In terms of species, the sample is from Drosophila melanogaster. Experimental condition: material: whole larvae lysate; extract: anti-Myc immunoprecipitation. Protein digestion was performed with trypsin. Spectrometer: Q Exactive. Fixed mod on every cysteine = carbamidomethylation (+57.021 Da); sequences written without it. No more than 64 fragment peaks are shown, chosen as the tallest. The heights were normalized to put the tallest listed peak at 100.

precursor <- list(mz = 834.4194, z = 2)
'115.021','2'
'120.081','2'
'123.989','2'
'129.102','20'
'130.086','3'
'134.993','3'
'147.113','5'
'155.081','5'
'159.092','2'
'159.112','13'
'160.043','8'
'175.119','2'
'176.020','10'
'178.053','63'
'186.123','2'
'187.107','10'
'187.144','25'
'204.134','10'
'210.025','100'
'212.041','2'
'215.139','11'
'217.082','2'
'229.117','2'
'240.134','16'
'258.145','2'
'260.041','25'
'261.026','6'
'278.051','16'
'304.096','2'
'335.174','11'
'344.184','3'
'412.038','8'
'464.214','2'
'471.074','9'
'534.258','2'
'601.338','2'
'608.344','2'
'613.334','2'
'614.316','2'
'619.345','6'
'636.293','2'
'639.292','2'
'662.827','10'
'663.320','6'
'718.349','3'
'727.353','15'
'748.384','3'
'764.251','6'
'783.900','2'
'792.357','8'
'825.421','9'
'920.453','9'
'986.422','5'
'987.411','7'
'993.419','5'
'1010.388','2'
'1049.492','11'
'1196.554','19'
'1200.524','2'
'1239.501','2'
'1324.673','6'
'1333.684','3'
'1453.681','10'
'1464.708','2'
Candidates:
#1 TIEKFEKEAQEMGK (almost certain)
Chemical formula: C72H118N18O25S | Monoisotopic mass: 1666.8236 Da | Cleavages seen: 12 of 13 | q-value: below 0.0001 | Precursor neutral mass: 1666.824 Da
Annotation: 187.144: a2; 129.102: y1-H2O; 1196.554: y10; 727.353: y12^2+; 335.174: y3; 215.139: b2; 1049.492: y9; 187.107: y2-NH3; 662.827: y11^2+; 204.134: y2; 1453.681: y12; 825.421: p-H2O^2+; 920.453: y8; 792.357: y7; 1324.673: y11; 663.320: y6; 619.345: b5; 147.113: y1; 130.086: y1-NH3; 748.384: b6; 344.184: b3; 718.349: y12-H2O^2+; 1333.684: b11; 1464.708: b12; 783.900: y13^2+; 186.123: y2-H2O; 601.338: b5-H2O; 120.081: imm(F); 534.258: internal-EKFE; 464.214: y4